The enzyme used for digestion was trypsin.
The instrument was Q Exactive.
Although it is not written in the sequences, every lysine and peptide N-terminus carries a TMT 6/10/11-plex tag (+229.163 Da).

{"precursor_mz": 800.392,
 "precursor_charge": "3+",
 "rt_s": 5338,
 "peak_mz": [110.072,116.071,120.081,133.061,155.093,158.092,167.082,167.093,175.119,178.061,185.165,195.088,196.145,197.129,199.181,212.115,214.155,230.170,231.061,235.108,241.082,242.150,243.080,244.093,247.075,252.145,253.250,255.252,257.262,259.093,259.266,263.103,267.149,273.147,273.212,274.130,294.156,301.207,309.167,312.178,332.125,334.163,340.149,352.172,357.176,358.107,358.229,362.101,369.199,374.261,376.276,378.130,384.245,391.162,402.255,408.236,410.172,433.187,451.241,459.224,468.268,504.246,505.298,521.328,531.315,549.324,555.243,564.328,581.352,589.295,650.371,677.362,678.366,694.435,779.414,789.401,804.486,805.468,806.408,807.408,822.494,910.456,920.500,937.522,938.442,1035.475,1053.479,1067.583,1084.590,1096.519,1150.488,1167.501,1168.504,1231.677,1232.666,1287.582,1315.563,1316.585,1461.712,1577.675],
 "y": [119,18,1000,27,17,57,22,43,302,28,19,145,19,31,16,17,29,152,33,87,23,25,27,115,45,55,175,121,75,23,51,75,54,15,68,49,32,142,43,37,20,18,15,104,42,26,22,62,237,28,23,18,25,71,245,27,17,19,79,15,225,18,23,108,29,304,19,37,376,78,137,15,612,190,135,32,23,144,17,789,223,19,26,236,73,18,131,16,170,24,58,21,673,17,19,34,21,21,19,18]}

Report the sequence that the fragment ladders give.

For the precursor at m/z 800.392 in charge state 3+, the neutral mass is 2398.154 Da.

y ladder (C-terminus first), start = water + proton (19.018):
y1 175.119: +156.101 = R
y2 312.178: +137.059 = H
y3 369.199: +57.021 = G
y4 468.268: +99.069 = V
y5 581.352: +113.084 = L/I
y6 694.435: +113.083 = L/I
y7 822.494: +128.059 = Q
y8 937.522: +115.028 = D
y9 1084.590: +147.068 = F
y(n) 1461.712: +377.122 = an unread stretch
MH+ minus the last y ion: 937.45 = an unread stretch

The b series goes from the N-terminus, and its starting value is a proton (1.007):
b1 301.207: +300.200 = A with the terminal +229.16
b2 402.255: +101.048 = T
b3 549.324: +147.069 = F
b4 678.366: +129.042 = E
b5 807.408: +129.042 = E
b6 938.442: +131.034 = M
b7 1053.479: +115.037 = D
b8 1168.504: +115.025 = D
b9 1315.563: +147.059 = F
b11 1577.675: +262.112 = maybe D + F, or V + Y; order not shown

The matching peptide is ATFEEMDDFFDQIIVGHR; 2398.147 Da is its calculated mass. These steps cannot tell L from I.

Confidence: firm
Interpreted peaks: 175.12 y1, 312.18 y2, 369.20 y3, 468.27 y4, 581.35 y5, 694.44 y6, 822.49 y7, 937.52 y8, 1084.59 y9, 1461.71 y12, 301.21 b1, 402.26 b2, 549.32 b3, 678.37 b4, 807.41 b5, 938.44 b6, 1053.48 b7, 1168.50 b8, 1315.56 b9, 1577.68 b11, 158.09 y1-NH3, 352.17 y3-NH3, 451.24 y4-NH3, 564.33 y5-NH3, 805.47 y7-NH3, 920.50 y8-NH3, 384.25 b2-H2O, 531.32 b3-H2O, 789.40 b5-H2O, 1150.49 b8-H2O, 273.21 a1, 374.26 a2, 521.33 a3, 650.37 a4, 779.41 a5, 910.46 a6, 1287.58 a9, 167.09 GH-CO internal, 195.09 GH internal, 214.16 QI-CO internal, 231.06 DD internal, 235.11 DF-CO internal, 241.08 EE-H2O internal, 242.15 QI internal, 244.09 DQ internal, 247.08 MD internal, 259.09 EE internal, 263.10 DF internal, 294.16 VGH internal, 357.18 DQI internal, 362.10 MDD internal, 378.13 DDF internal, 391.16 FDQ internal, 410.17 DFF internal, 504.25 FDQI internal, 110.07 immonium H, 120.08 immonium F, 230.17 whole tag